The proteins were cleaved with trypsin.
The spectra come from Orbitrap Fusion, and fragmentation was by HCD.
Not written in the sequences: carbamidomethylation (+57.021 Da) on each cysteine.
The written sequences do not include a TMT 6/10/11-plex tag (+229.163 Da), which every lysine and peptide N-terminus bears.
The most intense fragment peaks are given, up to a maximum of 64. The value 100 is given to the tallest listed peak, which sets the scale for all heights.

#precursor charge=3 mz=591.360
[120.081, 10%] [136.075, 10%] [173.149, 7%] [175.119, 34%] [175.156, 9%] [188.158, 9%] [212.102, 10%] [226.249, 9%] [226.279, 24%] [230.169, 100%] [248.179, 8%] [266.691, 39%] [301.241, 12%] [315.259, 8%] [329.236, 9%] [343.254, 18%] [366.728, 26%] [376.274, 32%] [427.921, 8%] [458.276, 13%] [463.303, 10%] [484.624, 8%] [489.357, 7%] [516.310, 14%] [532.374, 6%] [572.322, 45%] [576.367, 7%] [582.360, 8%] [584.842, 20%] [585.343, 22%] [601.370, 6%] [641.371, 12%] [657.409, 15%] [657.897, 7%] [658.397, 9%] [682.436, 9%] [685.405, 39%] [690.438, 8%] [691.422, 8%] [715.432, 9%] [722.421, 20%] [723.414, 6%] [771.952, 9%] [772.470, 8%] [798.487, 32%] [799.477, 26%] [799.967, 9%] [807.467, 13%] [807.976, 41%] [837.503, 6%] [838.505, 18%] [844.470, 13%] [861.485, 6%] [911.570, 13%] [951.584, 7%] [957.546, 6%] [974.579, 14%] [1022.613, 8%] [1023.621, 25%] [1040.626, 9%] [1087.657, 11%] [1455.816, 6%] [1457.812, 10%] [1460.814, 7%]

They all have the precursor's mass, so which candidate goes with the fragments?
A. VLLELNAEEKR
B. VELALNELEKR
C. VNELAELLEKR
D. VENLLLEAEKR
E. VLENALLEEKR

VENLLLEAEKR (D).

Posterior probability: 99%
Fragment annotation:
175.12	y1
230.17	cleaved tag
266.69	y2²⁺
301.24	a1
329.24	b1
366.73	y4²⁺
458.28	b2
532.37	y2
572.32	b3
657.41	a4
657.90	y9²⁺
658.40	y9²⁺ M+1
685.41	b4
715.43	y4-NH3
722.42	y10²⁺
798.49	b5
799.48	b10²⁺
844.47	y5-NH3
861.49	y5
911.57	b6
957.55	y6-NH3
974.58	y6
1022.61	b7-H2O
1040.63	b7
1087.66	y7